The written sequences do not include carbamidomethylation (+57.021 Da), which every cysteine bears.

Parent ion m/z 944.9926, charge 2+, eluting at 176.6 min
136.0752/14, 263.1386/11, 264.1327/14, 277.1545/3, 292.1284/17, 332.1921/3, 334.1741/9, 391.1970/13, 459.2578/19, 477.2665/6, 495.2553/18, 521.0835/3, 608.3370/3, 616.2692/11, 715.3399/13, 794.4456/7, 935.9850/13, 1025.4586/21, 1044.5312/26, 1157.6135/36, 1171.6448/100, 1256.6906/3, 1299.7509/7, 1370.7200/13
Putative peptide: QYVQNVLSYSVIYGQK
Confidence: very strong
Monoisotopic mass: 1887.9731 Da
Species: Pseudomonas putida
Measured neutral mass: 1887.971 Da
Stretches of unproven order: Q1-Y2, S8-Y9, S10-V11, G14-K16
Assigned peaks: y10 at 1157.6135 | y9 at 1044.5312 | y4 at 495.2553 | b2 at 292.1284 | imm(Y) at 136.0752 | a2 at 264.1327 | p-18(2+) at 935.9850 | b6-17 at 715.3399 | b3 at 391.1970 | y12 at 1370.7200 | b5-17 at 616.2692 | YV internal at 263.1386 | IYG internal at 334.1741 | y7 at 794.4456 | y11 at 1256.6906 | y5 at 608.3370 | y3 at 332.1921 | IY internal at 277.1545

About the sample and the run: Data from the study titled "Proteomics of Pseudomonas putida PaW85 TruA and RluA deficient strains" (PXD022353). Sampled organism(s): Pseudomonas putida KT2440. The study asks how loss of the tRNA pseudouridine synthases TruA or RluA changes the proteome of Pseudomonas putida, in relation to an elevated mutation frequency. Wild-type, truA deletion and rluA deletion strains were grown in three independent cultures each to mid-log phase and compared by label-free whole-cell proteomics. Sample details: strain: PaW85 (KT2440 isogenic); material: whole cells; genotype: rluA deletion; medium: M9 glucose + casamino acids; time: mid-log phase. Protease: trypsin. Acquired on LTQ Orbitrap XL.